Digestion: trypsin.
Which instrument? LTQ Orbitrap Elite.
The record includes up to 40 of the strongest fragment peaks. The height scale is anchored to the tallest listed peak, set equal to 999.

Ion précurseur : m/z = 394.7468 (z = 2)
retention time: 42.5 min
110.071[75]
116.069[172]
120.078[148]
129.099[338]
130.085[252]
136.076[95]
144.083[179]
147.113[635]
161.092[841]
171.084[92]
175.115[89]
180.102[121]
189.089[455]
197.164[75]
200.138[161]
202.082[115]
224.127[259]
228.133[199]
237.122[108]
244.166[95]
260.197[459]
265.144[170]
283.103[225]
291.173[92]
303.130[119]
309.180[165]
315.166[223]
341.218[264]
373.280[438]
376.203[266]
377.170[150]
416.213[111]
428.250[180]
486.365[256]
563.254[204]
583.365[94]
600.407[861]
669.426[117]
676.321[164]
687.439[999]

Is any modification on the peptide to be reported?
No, none.

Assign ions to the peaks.
130.085 = y(1)-NH3, 147.113 = y(1), 161.092 = a(2), 189.089 = b(2), 200.138 = int NI-CO, 202.082 = int SN, 228.133 = int NI, 260.197 = y(2), 303.130 = b(3), 315.166 = int SNI, 341.218 = int NIL, 373.280 = y(3), 416.213 = b(4), 428.250 = int SNIL, 486.365 = y(4), 600.407 = y(5), 669.426 = y(6)-H2O, 687.439 = y(6)

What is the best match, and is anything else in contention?
TSNILLK (95%)

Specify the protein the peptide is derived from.
Uncharacterized protein (POCTA_138.1.T0060492, A0A8S1S827, Paramecium octaurelia), residues 108 to 114; number of other genes with the same peptide: 8.

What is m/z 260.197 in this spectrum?
The annotation at m/z 260.197 is y(2), which stands for the last 2 residues (LK), charge 1+.

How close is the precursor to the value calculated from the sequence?
Compared with the calculated m/z (394.7475), the error amounts to -1.7 ppm.